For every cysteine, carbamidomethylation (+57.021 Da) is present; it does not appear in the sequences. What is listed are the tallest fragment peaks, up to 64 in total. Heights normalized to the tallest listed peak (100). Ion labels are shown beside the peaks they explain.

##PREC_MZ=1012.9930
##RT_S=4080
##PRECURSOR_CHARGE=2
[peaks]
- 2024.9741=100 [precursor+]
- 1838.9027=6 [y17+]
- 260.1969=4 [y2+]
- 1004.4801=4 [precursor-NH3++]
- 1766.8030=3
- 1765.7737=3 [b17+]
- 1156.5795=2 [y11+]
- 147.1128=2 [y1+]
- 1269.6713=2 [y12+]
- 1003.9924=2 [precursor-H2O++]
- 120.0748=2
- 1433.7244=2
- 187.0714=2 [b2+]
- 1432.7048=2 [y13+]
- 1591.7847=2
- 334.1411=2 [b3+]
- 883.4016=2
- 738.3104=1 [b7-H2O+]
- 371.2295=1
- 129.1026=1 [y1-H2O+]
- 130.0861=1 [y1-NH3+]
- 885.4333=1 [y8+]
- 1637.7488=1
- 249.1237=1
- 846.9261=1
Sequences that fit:
#1 GEFTGTYITAVTATSNEIK plus a sodium ion in place of a proton (+21.982 Da), site not determined [40%]
#2 other [60%]
Observed mass: 2023.971 Da

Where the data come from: Organisms in this study: Homo sapiens and Mus musculus. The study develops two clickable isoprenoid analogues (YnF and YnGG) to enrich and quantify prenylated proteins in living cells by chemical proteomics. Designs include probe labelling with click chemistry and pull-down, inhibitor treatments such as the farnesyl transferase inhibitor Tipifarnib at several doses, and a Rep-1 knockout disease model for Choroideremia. Protease for the digest: trypsin. Tandem mass spectra were obtained on Q Exactive.